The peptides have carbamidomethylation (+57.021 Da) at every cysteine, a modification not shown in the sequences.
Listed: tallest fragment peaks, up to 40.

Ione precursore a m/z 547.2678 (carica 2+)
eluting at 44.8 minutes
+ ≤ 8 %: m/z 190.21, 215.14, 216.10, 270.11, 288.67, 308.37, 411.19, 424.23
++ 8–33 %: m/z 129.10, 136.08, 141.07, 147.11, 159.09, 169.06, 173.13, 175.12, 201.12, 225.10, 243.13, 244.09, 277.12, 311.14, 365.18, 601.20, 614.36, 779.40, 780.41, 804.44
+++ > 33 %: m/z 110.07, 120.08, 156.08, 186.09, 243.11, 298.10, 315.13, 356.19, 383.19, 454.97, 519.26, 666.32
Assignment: ANELFYLSH (almost certain)
Error: -2.7 ppm
Intensity explained: 74%
Backbone bonds with an ion: 7 of 8
Protein: Cell division cycle protein 16 homolog (CDC16, Q13042)
Protein positions: 281-289
Ion assignments: 110.07 immonium H; 120.08 immonium F; 136.08 immonium Y; 156.08 y1; 169.06 b2-NH3; 173.13 int(LS-CO); 186.09 b2; 201.12 int(LS); 215.14 int(EL-CO); 216.10 int(NE-CO); 225.10 y2-H2O; 243.11 y2; 243.13 int(EL); 244.09 int(NE); 298.10 b3-NH3; 311.14 int(FY); 315.13 b3; 356.19 y3; 411.19 b4-NH3; 424.23 int(LFY); 519.26 y4; 666.32 y5; 779.40 y6

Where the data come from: The biological source of the sample is Homo sapiens. The spectra were recorded with HCD fragmentation.